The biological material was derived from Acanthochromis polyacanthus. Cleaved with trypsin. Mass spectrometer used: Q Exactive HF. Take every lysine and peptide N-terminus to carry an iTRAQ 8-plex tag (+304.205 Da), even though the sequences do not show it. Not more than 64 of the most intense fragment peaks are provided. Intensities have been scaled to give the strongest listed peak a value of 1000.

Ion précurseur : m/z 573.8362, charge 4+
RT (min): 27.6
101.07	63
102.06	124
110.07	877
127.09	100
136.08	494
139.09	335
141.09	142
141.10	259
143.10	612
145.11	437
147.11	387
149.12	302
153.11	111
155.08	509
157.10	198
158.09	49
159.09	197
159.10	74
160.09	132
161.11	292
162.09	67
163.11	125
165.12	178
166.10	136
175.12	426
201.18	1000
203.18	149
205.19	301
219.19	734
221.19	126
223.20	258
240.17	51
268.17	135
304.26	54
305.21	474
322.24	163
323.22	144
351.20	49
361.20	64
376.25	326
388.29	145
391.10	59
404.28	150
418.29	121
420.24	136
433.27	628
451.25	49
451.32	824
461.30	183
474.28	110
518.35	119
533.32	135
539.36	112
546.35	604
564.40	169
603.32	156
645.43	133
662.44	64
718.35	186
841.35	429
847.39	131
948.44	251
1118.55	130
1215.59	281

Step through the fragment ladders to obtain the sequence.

From precursor m/z 573.8362 and charge 4+, the neutral mass comes to 2291.316 Da.

From a start of water plus a proton (19.018), the y ions read from the C-terminal end:
y1 175.12: +156.10 = R
y2 361.20: +186.08 = W
y3 474.28: +113.08 = L/I
y4 603.32: +129.04 = E
y5 718.35: +115.03 = D
y6 847.39: +129.04 = E
y7 948.44: +101.05 = T
y9 1118.55: +170.11 = possibly A + V, or G + L/I
y10 1215.59: +97.04 = P
Delta (MH+ - last y): 1076.73 = residues not identified by this step

b ladder, starting at 1.007 for a proton, read from the N-terminus:
b1 376.25: +375.24 = A with the terminal +304.21
b2 433.27: +57.02 = G
b3 546.35: +113.08 = L/I
b4 645.43: +99.08 = V

Between the cleavages of b 645.43 and y 1215.59, by the precursor mass: 432.31 = K(+304.21)

What the steps support is AGLVKP[gap 170.11]TEDELWR; they leave the rest open. L is written for L/I.

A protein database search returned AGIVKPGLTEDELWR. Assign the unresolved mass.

170.11 Da is GL, whose residues add up to 170.106.
The whole peptide comes to 2291.310 Da, against 2291.316 measured.

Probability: 99%
Peaks accounted for: 175.12 y1, 361.20 y2, 474.28 y3, 603.32 y4, 718.35 y5, 847.39 y6, 948.44 y7, 1118.55 y9, 1215.59 y10, 376.25 b1, 433.27 b2, 546.35 b3, 645.43 b4, 539.36 b5^2, 158.09 y1-NH3, 518.35 a3, 268.17 int(PGL), 102.06 E immonium, 159.09 W immonium, 305.21 cleaved tag